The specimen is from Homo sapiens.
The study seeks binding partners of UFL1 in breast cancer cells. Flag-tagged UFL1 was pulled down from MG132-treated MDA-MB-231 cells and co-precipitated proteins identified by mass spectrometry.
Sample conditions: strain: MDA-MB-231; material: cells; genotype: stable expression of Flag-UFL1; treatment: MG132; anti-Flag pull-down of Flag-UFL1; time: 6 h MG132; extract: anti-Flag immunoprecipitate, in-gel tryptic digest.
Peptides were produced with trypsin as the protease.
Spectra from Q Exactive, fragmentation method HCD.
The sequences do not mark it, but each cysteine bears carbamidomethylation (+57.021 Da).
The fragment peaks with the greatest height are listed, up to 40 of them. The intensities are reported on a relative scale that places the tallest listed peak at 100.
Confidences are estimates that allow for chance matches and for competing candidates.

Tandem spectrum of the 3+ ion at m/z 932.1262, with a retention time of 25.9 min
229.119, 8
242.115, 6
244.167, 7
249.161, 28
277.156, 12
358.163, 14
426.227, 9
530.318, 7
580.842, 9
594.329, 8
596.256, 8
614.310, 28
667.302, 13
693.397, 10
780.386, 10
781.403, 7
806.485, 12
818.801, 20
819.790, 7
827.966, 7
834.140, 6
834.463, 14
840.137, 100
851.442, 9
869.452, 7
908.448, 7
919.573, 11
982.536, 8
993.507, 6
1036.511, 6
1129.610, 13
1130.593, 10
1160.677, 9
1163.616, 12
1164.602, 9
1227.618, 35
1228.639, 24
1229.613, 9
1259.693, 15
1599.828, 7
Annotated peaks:
* 667.302 = y5
* 780.386 = y6
* 908.448 = y7
* 1036.511 = y8
* 229.119 = b2
* 358.163 = b3
First choice: LDEVPNLSSLVSNFDQQQLANFCR, probability 90%
Calculated mass: 2793.3392 Da | Precursor error: +6.3 ppm | Bonds covered: 6 of 23 | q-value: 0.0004 | Neutral mass: 2793.357 Da